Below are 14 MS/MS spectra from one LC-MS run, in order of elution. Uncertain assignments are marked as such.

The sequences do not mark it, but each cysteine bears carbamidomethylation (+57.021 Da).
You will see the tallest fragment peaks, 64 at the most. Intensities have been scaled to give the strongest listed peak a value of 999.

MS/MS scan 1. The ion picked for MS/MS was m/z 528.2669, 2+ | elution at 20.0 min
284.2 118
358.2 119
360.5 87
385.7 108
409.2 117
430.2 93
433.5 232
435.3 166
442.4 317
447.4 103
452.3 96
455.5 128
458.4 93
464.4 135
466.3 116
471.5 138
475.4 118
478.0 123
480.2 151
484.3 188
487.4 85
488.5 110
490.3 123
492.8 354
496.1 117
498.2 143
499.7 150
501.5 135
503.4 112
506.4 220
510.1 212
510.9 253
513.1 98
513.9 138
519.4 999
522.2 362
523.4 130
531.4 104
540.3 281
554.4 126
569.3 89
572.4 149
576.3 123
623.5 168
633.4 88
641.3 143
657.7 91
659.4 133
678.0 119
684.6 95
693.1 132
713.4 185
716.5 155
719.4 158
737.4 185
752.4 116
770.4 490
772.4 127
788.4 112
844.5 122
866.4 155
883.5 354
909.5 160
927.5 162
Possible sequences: {"ATLGHYEHK": 0.95}
Mods: none
Theoretical neutral mass: 1054.5196 Da
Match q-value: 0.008
Observed mass: 1054.519 Da
Assignments:
ion	m/z
y2	284.2
y4	576.3
y5	713.4
y6	770.4
y7	883.5
y7^2+	442.4
y8^2+	492.8
b5	480.2
b7	772.4
b8	909.5
y6-H2O	752.4
y7-NH3	866.4
precursor-H2O^2+	519.4

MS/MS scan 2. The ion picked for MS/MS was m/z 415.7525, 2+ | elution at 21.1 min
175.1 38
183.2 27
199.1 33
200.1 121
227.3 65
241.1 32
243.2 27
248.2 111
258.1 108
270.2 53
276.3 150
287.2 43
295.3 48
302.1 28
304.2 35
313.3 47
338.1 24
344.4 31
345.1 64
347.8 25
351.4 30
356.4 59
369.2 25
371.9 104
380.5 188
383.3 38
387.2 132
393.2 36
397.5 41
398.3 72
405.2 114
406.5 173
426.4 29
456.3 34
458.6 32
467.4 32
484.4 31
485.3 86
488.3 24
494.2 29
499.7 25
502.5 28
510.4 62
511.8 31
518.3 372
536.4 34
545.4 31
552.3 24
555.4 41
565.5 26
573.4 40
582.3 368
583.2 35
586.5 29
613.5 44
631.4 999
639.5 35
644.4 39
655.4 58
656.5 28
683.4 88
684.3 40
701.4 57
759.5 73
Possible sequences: {"AKILEEK": 0.95}
Mods: none
Theoretical neutral mass: 829.4909 Da
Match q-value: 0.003
Observed mass: 829.490 Da
Assignments:
ion	m/z
y2	276.3
y3	405.2
y4	518.3
y5	631.4
y6	759.5
y6^2+	380.5
b2	200.1
b3	313.3
b4	426.4
b5	555.4
y2-H2O	258.1
y3-H2O	387.2
y5-H2O	613.5
b2-NH3	183.2
b3-H2O	295.3

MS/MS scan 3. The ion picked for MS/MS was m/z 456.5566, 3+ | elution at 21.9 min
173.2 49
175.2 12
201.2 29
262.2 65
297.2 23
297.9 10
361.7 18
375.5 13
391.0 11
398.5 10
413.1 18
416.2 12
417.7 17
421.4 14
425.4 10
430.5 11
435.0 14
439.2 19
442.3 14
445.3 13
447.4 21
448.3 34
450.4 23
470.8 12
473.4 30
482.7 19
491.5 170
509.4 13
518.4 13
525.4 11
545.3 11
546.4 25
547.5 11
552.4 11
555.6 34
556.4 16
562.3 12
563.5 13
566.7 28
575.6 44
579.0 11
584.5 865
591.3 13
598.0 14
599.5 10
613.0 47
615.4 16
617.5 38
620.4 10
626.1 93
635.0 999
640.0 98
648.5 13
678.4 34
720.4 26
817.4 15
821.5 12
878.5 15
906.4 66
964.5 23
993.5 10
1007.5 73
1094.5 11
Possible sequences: {"VTGEFRTEGESR": 0.99}
Mods: none
Theoretical neutral mass: 1366.6477 Da
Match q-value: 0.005
Observed mass: 1366.648 Da
Assignments:
ion	m/z
y2	262.2
y4	448.3
y6	678.4
y8^2+	491.5
y10^2+	584.5
y11^2+	635.0
b2	201.2
y8-NH3	964.5
y11-H2O^2+	626.1
a2	173.2

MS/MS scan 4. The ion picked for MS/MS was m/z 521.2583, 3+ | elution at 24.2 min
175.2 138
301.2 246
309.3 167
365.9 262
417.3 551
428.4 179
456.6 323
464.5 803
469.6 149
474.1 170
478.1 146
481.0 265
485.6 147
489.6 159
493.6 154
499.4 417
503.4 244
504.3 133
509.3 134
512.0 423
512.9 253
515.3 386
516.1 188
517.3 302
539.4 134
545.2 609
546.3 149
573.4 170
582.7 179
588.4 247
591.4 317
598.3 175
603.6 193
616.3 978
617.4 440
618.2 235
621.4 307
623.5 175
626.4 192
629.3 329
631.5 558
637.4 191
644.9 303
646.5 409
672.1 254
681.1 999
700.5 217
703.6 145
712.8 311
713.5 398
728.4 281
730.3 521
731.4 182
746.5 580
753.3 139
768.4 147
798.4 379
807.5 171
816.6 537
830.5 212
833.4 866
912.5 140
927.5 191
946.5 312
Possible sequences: not identified
Observed mass: 1560.753 Da

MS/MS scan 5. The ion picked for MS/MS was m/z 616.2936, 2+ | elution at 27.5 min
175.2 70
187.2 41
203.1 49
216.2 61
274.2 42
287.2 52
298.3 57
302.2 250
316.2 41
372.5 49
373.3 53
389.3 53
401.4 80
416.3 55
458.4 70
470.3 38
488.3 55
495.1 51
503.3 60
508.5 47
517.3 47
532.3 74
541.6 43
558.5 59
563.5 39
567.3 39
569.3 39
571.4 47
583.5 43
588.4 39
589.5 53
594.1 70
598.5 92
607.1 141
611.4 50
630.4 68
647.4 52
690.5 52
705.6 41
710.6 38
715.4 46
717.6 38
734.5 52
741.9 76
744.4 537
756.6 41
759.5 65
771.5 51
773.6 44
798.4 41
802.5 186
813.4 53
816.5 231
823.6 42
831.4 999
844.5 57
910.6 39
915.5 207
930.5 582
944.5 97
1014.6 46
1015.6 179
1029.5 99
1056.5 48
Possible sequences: {"SDVVSPDELDR": 0.98}
Mods: none
Theoretical neutral mass: 1230.5728 Da
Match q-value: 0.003
Observed mass: 1230.573 Da
Assignments:
ion	m/z
y4	532.3
y5	647.4
y6	744.4
y7	831.4
y8	930.5
y9	1029.5
b2	203.1
b3	302.2
b4	401.4
b5	488.3
y7-H2O	813.4
b5-H2O	470.3
b6-H2O	567.3
a3	274.2
a4	373.3
precursor-H2O^2+	607.1

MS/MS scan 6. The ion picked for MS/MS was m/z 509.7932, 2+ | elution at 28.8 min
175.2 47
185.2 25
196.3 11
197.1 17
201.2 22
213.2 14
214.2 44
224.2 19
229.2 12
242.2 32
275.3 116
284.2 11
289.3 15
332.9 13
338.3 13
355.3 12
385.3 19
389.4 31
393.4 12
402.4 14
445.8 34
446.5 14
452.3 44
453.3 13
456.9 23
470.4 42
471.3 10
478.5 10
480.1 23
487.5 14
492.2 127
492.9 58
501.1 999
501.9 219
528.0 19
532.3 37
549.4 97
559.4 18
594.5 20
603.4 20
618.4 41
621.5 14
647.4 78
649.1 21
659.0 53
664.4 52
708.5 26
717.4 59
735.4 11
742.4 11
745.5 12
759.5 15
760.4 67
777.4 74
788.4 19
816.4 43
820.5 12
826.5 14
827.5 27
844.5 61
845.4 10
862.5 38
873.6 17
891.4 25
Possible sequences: {"QLIDFARR": 0.90}
Mods: none
Theoretical neutral mass: 1017.5720 Da
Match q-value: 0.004
Observed mass: 1017.572 Da
Assignments:
ion	m/z
y1	175.2
y4	549.4
y4^2+	275.3
y5	664.4
y6	777.4
y6^2+	389.4
y7^2+	445.8
b2	242.2
b7	844.5
y4-NH3	532.3
y5-NH3	647.4
y6-NH3	760.4
b4-H2O	452.3
b7-NH3	827.5
a2	214.2
precursor-H2O^2+	501.1
b7 isotope	845.4

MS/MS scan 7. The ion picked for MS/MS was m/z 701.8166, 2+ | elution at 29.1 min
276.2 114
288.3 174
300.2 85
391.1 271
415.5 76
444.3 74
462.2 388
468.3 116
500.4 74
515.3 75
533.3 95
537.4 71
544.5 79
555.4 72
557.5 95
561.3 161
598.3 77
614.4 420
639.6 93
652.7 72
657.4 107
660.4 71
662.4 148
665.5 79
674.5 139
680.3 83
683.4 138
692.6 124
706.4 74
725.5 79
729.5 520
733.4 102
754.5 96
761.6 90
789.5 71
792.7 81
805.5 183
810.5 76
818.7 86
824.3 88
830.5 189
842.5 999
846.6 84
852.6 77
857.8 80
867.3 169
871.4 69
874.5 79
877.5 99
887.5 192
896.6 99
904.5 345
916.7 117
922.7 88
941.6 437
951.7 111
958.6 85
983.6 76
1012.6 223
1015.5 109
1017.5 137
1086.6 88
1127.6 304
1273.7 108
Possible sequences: {"DCDAVIDGGPDIR": 0.98}
Mods: only the fixed ones
Theoretical neutral mass: 1401.6194 Da
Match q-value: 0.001
Observed mass: 1401.619 Da
Assignments:
ion	m/z
y2	288.3
y4	500.4
y5	557.5
y6	614.4
y7	729.5
y8	842.5
y9	941.6
y10	1012.6
y11	1127.6
b2	276.2
b3	391.1
b4	462.2
b5	561.3
b6	674.5
b7	789.5
y11-H2O^2+	555.4
b4-H2O	444.3
a5	533.3

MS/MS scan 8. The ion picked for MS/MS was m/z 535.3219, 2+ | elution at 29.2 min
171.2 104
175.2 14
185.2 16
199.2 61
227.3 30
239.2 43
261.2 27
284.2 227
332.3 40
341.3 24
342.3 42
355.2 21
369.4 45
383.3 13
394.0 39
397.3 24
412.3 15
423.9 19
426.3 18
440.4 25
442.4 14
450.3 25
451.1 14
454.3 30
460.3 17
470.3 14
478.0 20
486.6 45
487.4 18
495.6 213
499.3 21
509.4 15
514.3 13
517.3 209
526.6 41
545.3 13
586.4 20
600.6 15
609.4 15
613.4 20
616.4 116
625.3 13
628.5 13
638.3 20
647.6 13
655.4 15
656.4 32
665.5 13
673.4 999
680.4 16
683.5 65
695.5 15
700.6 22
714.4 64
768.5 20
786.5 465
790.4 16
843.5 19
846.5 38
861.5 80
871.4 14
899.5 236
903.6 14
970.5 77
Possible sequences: {"VALIGVGQAGGK": 0.70, "AVLLGVGQAGGK": 0.30}
More than one sequence is compatible with the scan.
Observed mass: 1068.629 Da
Assignments under the best match:
ion	m/z
y3	261.2
y4	332.3
y6	517.3
y7	616.4
y8	673.4
y9	786.5
y9^2+	394.0
y10	899.5
y10^2+	450.3
y11	970.5
b2	171.2
b3	284.2
b4	397.3
b5	454.3
y6-H2O	499.3
y8-NH3	656.4
y9-H2O	768.5
a4	369.4

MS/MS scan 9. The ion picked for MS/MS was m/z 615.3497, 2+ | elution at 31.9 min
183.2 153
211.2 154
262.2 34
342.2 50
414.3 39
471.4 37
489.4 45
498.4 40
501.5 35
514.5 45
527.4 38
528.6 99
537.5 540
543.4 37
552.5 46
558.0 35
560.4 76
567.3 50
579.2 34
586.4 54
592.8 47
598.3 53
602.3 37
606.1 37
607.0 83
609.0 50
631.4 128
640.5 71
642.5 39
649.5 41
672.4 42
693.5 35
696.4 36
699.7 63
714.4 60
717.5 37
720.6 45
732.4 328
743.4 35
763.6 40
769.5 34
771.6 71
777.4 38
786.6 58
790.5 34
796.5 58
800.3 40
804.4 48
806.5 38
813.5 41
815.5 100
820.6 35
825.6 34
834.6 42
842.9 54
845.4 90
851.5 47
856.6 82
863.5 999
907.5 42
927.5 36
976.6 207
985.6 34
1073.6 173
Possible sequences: {"GVPIMTAAQTIK": 0.99}
Mods: none
Theoretical neutral mass: 1228.6849 Da
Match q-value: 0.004
Observed mass: 1228.685 Da
Assignments:
ion	m/z
y4	489.4
y5	560.4
y6	631.4
y7	732.4
y8	863.5
y9	976.6
y10	1073.6
y10^2+	537.5
b5	498.4
y4-H2O	471.4
y7-H2O	714.4
y8-H2O	845.4
y10-H2O^2+	528.6
b9-H2O	851.5

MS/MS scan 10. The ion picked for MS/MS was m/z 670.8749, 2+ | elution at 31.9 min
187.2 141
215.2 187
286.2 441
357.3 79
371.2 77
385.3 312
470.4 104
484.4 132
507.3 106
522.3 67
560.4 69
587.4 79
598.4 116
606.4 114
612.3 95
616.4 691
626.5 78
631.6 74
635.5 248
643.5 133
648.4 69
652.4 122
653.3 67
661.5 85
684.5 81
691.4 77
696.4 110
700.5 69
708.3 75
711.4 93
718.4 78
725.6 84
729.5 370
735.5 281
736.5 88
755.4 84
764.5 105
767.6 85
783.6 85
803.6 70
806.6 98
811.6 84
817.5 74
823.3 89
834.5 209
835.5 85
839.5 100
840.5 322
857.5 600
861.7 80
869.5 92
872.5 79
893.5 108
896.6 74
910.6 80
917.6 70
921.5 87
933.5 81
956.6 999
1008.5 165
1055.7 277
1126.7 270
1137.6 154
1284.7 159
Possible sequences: {"DVAVVQLPSGEVK": 0.99}
Mods: none
Theoretical neutral mass: 1339.7347 Da
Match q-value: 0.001
Observed mass: 1339.735 Da
Assignments:
ion	m/z
y6	616.4
y7	729.5
y8	857.5
y9	956.6
y10	1055.7
y11	1126.7
b2	215.2
b3	286.2
b4	385.3
b5	484.4
b6	612.3
b7	725.6
y6-H2O	598.4
y7-H2O	711.4
y8-H2O	839.5
a2	187.2

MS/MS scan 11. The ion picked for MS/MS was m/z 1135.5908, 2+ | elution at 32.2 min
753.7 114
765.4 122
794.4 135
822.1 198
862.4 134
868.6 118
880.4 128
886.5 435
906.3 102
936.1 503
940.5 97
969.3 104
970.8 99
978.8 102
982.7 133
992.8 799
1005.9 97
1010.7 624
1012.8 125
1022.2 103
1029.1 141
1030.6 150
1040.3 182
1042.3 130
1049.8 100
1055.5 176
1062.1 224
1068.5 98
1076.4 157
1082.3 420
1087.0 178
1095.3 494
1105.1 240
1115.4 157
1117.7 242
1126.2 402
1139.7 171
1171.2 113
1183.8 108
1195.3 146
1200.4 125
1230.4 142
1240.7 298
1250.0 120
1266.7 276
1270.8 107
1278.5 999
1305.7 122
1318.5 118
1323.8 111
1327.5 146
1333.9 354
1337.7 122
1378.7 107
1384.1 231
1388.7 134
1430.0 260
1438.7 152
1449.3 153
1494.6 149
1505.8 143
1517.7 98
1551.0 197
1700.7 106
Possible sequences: not identified
Observed mass: 2269.167 Da

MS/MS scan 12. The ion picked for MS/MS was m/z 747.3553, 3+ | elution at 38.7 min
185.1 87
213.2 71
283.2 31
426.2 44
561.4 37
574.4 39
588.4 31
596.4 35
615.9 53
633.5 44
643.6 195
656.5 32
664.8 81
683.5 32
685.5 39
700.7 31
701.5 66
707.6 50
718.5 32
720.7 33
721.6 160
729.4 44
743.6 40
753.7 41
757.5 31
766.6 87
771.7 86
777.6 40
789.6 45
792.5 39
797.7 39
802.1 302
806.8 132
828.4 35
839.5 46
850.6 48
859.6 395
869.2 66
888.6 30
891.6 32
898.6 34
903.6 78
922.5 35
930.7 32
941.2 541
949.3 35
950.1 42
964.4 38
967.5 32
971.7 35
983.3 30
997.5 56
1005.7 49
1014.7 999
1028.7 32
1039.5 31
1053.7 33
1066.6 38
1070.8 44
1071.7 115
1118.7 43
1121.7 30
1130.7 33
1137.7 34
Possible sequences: {"VLFYDAMDMTFESVPYRR": 0.99}
Mods: none
Theoretical neutral mass: 2239.0442 Da
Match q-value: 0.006
Observed mass: 2239.044 Da
Assignments:
ion	m/z
y6	777.6
y10^2+	643.6
y12^2+	766.6
y13^2+	802.1
y14^2+	859.6
y15^2+	941.2
y16^2+	1014.7
b2	213.2
a2	185.1

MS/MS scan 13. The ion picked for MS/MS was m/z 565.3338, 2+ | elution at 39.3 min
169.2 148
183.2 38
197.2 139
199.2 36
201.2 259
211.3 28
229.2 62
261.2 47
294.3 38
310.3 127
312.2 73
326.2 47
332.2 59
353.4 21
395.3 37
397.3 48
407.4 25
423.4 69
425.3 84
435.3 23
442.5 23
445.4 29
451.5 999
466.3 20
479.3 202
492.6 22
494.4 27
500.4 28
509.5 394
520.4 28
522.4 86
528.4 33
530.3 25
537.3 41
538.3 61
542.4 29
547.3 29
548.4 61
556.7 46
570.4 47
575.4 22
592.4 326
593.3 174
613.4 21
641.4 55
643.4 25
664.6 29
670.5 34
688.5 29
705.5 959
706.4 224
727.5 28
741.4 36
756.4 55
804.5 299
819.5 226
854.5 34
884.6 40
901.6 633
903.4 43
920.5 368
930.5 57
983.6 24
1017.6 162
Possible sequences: {"DLPVLIFANK": 0.99}
Mods: none
Theoretical neutral mass: 1128.6543 Da
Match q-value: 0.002
Observed mass: 1128.653 Da
Assignments:
ion	m/z
y2	261.2
y3	332.2
y4	479.3
y5	592.4
y6	705.5
y7	804.5
y8	901.6
y8^2+	451.5
b2	229.2
b3	326.2
b4	425.3
b5	538.3
b9	983.6
y5-NH3	575.4
y6-NH3	688.5
y8-NH3	884.6
b2-H2O	211.3
b4-H2O	407.4
b5-H2O	520.4
a2	201.2
a4	397.3
y6 isotope	706.4

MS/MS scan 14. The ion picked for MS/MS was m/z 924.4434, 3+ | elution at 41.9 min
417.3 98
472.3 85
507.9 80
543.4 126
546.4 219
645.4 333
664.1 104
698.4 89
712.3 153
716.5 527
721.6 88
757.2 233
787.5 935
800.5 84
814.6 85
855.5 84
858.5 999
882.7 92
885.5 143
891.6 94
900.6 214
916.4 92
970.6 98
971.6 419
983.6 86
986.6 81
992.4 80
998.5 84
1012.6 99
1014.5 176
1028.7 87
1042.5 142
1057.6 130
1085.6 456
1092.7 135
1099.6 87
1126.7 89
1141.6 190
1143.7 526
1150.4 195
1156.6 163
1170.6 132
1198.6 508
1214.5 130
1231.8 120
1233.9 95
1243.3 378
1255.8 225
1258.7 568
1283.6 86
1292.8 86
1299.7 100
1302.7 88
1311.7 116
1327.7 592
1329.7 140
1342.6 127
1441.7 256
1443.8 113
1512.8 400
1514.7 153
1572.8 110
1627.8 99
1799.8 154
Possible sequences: no reliable match
Observed mass: 2770.308 Da

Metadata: The sample: run type: fraction series; organism: Candidatus Nanohaloarchaeum antarcticus with Halorubrum lacusprofundi (enrichment co-culture); material: cells (whole cell protein extract); extract: SDS-PAGE gel slice, in-gel trypsin digest; fraction: gel slice below 52 kDa. Proteolysis: trypsin. The spectra were recorded on Orbitrap Fusion Lumos. The fragment scans are low resolution (about ±0.5 m/z).